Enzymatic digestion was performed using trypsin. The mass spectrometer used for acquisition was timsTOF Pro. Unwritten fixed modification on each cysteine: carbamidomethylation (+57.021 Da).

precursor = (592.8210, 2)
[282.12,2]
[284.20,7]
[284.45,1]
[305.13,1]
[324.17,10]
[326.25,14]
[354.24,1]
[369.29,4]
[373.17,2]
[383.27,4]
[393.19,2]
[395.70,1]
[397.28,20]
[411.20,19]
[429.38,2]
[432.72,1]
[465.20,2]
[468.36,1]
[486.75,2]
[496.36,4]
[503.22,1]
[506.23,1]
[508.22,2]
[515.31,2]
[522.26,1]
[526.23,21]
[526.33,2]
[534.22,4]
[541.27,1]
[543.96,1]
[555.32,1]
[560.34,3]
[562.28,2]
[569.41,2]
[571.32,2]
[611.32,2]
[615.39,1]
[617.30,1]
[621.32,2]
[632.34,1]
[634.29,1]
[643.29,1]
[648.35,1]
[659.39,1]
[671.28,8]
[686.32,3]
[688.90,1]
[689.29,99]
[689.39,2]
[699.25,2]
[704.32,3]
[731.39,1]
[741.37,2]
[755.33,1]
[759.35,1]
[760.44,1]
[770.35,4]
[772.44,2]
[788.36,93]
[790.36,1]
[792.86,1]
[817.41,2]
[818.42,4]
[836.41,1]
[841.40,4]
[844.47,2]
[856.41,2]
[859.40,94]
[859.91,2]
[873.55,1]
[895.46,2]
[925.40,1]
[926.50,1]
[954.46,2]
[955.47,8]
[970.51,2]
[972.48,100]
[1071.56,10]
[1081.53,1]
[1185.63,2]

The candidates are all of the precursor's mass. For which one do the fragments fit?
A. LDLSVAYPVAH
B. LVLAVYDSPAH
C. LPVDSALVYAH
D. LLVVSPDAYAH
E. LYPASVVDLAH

Choice B, LVLAVYDSPAH. Totals of matched b and y ions: 1 for A, 12 for B, 1 for C, 3 for D and 1 for E.

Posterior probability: 99%
Fragment assignments:
m/z 284.20: int. VLA
m/z 324.17: y3
m/z 326.25: b3
m/z 369.29: a4
m/z 383.27: int. VLAV
m/z 393.19: y4-H2O
m/z 397.28: b4
m/z 411.20: y4
m/z 465.20: int. VYDS
m/z 468.36: a5
m/z 486.75: y9²⁺
m/z 496.36: b5
m/z 508.22: y5-H2O
m/z 526.23: y5
m/z 671.28: y6-H2O
m/z 689.29: y6
m/z 770.35: y7-H2O
m/z 788.36: y7
m/z 841.40: y8-H2O
m/z 859.40: y8
m/z 954.46: y9-H2O
m/z 972.48: y9
m/z 1071.56: y10